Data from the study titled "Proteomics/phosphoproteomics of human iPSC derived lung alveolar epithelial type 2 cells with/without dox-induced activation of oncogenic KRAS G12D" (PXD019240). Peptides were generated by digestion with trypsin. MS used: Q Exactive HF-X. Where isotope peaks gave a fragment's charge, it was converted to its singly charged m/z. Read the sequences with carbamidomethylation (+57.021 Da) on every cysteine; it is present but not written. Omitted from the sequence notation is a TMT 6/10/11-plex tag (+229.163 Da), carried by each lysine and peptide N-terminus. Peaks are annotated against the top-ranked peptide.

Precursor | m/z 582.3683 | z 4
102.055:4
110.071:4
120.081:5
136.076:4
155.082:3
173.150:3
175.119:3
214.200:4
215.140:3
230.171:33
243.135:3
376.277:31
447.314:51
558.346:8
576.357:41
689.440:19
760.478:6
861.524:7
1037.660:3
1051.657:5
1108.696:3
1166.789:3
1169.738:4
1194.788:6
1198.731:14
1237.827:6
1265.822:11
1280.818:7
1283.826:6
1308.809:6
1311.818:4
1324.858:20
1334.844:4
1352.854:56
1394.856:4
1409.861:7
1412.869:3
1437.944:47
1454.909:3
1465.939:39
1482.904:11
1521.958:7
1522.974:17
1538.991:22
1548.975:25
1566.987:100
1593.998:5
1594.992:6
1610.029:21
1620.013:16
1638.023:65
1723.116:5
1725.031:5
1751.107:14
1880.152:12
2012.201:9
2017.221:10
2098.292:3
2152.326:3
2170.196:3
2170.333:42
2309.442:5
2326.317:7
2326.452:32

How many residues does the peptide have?
The peptide has 13 residues.

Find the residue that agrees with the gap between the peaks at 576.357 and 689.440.
That is a gap of 113.083, so it matches leucine or isoleucine (L/I) (residue mass 113.084).

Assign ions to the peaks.
1566.987 = b8; 1638.023 = b9; 1352.854 = b6; 447.314 = y2; 1437.944 = a7; 576.357 = y3; 1465.939 = b7; 230.171 = whole tag; 2326.452 = precursor; 376.277 = y1; 1548.975 = b8-H2O; 1538.991 = a8; 1610.029 = a9; 1324.858 = a6; 689.440 = y4; 1620.013 = b9-H2O; 1751.107 = b10; 1880.152 = b11; 1265.822 = b5; 558.346 = y3-H2O; 861.524 = y6; 1194.788 = b4; 1237.827 = a5; 760.478 = y5; 1723.116 = a10; 102.055 = imm(E); 1334.844 = b6-H2O; 136.076 = imm(Y); 1166.789 = a4; 243.135 = int. LE; 215.140 = int. IT

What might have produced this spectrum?
- SKYKASITALEAK	confident